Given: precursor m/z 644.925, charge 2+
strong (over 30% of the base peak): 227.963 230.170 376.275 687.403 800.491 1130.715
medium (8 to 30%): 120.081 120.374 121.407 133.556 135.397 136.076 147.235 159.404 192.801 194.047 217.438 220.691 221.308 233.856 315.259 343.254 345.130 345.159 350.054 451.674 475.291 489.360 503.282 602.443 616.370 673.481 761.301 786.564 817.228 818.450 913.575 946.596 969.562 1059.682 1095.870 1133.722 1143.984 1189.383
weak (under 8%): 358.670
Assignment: [TMT6plex]-LC[Carbamidomethyl]LALLK[TMT6plex] - 0.99
Intensity explained: 55%
From protein: RNA cytidine acetyltransferase (l(1)G0020, Q9W3C1)
Matched peaks: 230.170 intact tag, 315.259 a1, 343.254 b1, 345.159 C[Carbamidomethyl]LA internal, 376.275 y1, 475.291 a2, 489.360 y2, 503.282 b2, 602.443 y3, 616.370 b3, 673.481 y4, 687.403 b4, 786.564 y5, 800.491 b5, 913.575 b6, 946.596 y6

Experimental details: Sample from Drosophila melanogaster. Sample details: material: embryos; time: 18-24 h after egg laying; extract: anti-HA immunoprecipitation; mixed conditions: BRWD3-HA IP and Oregon-R control IP, 3 replicates each. Protein cleavage by trypsin. Instrument used: Orbitrap Fusion. Fragmentation used: HCD.